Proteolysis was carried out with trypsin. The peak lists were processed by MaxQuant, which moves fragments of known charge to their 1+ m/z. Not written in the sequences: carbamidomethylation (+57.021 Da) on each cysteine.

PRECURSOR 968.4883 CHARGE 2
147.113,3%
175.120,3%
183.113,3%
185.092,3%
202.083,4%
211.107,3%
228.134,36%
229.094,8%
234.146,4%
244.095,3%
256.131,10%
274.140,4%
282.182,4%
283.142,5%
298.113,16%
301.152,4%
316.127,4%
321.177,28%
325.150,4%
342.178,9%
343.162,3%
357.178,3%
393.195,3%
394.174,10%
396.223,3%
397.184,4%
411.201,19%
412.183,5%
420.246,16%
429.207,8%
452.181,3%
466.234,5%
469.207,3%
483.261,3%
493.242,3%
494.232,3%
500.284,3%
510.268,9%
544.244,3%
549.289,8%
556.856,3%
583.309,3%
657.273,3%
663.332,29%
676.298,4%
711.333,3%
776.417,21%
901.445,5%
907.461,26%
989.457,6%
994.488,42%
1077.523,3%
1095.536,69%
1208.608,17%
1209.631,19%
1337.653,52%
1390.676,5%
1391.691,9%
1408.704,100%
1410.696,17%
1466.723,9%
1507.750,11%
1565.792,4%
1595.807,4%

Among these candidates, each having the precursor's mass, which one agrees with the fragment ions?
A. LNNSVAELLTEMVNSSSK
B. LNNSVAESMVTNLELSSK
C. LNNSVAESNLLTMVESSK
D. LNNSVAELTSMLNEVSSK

LNNSVAELTSMLNEVSSK, choice D. Ion types: b and y; matched: 11 for A, 10 for B, 11 for C and 15 for D.

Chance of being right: 99%
Fragment annotation: {"y13": 1408.704, "y10": 1095.536, "y12": 1337.653, "y9": 994.488, "b2": 228.134, "y6": 663.332, "y3": 321.177, "y8": 907.461, "y7": 776.417, "b4-H2O": 411.201, "internal-NNS-H2O": 298.113, "y4": 420.246, "internal-VSS-H2O": 256.131, "b3": 342.178, "b5-H2O": 510.268, "b4": 429.207, "internal-NN": 229.094, "y5": 549.289, "b4-NH3": 412.183, "internal-NSV-H2O": 283.142, "internal-NS": 202.083, "b3-NH3": 325.150, "internal-VSS": 274.140, "internal-NSV": 301.152, "internal-NNS": 316.127, "y2": 234.146, "internal-NEV": 343.162, "b2-NH3": 211.107, "y1": 147.113, "y10-H2O": 1077.523, "b7-NH3": 711.333, "internal-LNE": 357.178, "internal-NE": 244.095}